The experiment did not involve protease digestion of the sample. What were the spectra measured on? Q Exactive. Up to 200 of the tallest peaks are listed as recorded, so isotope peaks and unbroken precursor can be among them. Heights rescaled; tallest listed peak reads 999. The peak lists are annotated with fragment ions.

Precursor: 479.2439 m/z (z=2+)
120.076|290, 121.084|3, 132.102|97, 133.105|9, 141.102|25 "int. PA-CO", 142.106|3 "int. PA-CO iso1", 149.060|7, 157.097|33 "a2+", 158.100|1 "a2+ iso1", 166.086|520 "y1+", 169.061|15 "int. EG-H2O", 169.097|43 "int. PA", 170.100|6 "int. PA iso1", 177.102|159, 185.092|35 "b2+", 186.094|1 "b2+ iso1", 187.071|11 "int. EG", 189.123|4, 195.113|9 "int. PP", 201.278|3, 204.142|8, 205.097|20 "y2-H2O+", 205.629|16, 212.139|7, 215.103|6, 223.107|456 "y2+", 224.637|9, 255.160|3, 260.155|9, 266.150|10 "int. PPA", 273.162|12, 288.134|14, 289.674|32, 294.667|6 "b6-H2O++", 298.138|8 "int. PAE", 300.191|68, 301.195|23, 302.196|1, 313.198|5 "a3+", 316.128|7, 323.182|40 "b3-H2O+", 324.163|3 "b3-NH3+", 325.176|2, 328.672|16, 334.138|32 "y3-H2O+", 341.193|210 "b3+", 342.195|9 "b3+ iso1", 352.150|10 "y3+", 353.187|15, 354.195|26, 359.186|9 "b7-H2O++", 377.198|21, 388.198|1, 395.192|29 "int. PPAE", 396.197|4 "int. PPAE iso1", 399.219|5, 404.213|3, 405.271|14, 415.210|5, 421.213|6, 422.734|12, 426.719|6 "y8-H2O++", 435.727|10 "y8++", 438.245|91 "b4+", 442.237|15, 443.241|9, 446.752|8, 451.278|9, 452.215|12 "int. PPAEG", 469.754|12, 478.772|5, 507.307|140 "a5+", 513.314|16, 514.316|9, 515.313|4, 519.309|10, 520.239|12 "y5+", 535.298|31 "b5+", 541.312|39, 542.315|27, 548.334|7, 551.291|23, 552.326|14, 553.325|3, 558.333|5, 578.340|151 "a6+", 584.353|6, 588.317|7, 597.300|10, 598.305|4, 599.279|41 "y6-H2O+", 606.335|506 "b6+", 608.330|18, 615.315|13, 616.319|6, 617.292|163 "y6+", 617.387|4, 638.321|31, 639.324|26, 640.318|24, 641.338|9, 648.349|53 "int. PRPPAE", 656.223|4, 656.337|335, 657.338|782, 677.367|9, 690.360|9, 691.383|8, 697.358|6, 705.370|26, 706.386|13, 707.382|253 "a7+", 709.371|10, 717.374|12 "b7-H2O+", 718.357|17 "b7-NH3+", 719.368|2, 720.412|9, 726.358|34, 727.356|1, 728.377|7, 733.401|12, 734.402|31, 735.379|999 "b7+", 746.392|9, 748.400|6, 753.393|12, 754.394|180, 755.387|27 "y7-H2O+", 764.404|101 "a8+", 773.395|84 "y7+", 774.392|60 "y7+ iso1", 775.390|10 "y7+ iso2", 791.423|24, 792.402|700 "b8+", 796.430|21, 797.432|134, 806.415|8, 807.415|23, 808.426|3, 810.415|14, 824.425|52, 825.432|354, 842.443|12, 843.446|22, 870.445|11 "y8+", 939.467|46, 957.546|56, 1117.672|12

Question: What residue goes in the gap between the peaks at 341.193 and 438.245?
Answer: The difference is 97.052, which corresponds to proline (P), residue mass 97.053.

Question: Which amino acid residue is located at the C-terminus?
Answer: Residue: phenylalanine (F).

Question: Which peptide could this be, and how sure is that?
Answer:
- SPRPPAEGF: 99%